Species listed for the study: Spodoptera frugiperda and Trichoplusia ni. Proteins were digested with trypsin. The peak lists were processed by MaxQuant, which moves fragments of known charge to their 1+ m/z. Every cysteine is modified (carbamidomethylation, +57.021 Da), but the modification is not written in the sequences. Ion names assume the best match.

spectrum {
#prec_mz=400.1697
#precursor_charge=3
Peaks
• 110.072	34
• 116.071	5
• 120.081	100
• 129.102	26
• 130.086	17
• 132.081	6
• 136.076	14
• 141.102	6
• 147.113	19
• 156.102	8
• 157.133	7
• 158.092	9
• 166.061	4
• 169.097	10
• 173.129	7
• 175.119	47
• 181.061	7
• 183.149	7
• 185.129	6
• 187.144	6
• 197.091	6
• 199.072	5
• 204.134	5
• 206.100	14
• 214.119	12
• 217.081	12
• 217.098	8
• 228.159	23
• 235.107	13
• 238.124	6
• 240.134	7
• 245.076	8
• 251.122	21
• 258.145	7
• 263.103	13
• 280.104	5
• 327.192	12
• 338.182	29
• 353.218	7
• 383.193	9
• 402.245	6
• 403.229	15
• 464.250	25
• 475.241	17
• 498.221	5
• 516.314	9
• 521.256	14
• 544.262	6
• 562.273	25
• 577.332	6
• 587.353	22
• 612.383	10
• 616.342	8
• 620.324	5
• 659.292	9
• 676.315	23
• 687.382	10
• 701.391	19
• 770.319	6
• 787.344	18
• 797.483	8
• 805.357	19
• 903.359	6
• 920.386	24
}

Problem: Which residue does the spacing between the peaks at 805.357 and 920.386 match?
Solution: With a residue mass of 115.027, aspartate (D) matches the gap of 115.029.

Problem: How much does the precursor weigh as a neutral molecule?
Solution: 1197.487 Da, the result of (m/z minus 1.00728) times 3.

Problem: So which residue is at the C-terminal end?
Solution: Arginine (R)

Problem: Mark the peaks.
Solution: y1 (175.12), y2 (338.18), y3 (475.24), y3++ (238.12), y4 (562.27), y5 (676.32), y6 (805.36), y7 (920.39), y1-NH3 (158.09), y4-H2O (544.26), y5-NH3 (659.29), y6-H2O (787.34), y7-NH3 (903.36), a2 (251.12), DE-CO internal (217.08), FD-CO internal (235.11), DE internal (245.08), FD internal (263.10), immonium H (110.07), immonium F (120.08), immonium Y (136.08)

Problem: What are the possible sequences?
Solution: MFDENSHYR, very high, 99%

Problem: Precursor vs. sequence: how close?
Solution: The calculated m/z equals 400.1697; accordingly, the error equals 0.0 ppm.

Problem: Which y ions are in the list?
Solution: y1, y2, y3, y4, y5, y6 and y7.